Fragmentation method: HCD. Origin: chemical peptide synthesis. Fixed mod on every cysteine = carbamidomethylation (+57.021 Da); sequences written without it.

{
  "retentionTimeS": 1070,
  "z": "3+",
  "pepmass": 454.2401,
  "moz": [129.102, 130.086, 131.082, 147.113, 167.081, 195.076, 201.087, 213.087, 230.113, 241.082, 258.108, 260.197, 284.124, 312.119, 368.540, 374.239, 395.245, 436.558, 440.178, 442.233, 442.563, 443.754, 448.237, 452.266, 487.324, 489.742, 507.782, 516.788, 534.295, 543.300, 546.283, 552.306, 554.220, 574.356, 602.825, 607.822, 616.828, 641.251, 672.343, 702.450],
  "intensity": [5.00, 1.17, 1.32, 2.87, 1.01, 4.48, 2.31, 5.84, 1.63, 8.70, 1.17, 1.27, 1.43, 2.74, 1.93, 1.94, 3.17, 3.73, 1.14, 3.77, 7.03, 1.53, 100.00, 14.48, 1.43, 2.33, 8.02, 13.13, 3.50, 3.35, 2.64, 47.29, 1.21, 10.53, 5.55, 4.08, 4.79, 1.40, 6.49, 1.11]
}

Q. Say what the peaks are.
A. 147.113 is y_1 +K; 260.197 is y_2 +L; 374.239 is y_3 +N; 487.324 is y_4 +I; 574.356 is y_5 +S; 702.450 is y_6 +K; 395.245 is y_7^2 +S; 452.266 is y_8^2 +N; 516.788 is y_9^2 +E; 552.306 is y_10^2 +A; 368.540 is y_10^3; 616.828 is y_11^2 +E; 258.108 is b_2 +QE; 129.102 is y_1-H2O; 130.086 is y_1-NH3; 443.754 is y_8-NH3^2; 507.782 is y_9-H2O^2; 543.300 is y_10-H2O^2; 607.822 is y_11-H2O^2; 241.082 is b_2-NH3; 312.119 is b_3-NH3; 440.178 is b_4-H2O; 554.220 is b_5-H2O; 641.251 is b_6-H2O; 230.113 is a_2; 448.237 is precursor-H2O^3; 201.087 is EA internal

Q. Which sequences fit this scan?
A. QEAENSKSINLK
Match confidence: high, 99%
Alternative assignments: none close